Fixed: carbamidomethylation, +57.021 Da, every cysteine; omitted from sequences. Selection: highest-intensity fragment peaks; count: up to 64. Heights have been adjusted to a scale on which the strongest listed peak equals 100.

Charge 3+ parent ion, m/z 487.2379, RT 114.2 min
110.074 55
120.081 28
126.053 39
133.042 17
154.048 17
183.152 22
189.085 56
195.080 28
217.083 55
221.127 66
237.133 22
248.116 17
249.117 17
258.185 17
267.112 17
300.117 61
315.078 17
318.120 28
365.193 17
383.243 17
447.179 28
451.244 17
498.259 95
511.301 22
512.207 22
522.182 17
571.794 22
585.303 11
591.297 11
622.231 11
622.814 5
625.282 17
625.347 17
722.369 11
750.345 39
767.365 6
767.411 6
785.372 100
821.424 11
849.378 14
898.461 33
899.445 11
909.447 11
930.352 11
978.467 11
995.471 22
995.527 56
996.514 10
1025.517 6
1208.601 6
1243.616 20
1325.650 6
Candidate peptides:
1. SETFPLCNGAHVK | very high, 99%
Mods: only the fixed ones
Elemental formula: C63H98N18O20S
Theoretical neutral mass: 1458.6925 Da
Error: -0.5 ppm
Backbone bonds with an ion: 8 of 12
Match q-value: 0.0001
Neutral mass: 1458.692 Da
Labelled peaks: 110.074 -> immonium H, 120.081 -> immonium F, 133.042 -> immonium C(cam), 189.085 -> a(2)+, 217.083 -> b(2)+, 237.133 -> int HV, 300.117 -> b(3)-H2O+, 365.193 -> int GAHV, 383.243 -> y(3)+, 447.179 -> b(4)-H2O+, 498.259 -> y(9)++, 511.301 -> y(5)+, 571.794 -> y(10)++, 625.347 -> y(6)+, 785.372 -> y(7)+, 898.461 -> y(8)+, 978.467 -> y(9)-NH3+, 995.527 -> y(9)+, 1243.616 -> y(11)+

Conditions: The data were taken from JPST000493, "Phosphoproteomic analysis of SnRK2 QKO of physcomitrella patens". Experimental condition: organism: Physcomitrella patens. Digestion: trypsin. The spectra were recorded on TripleTOF 5600.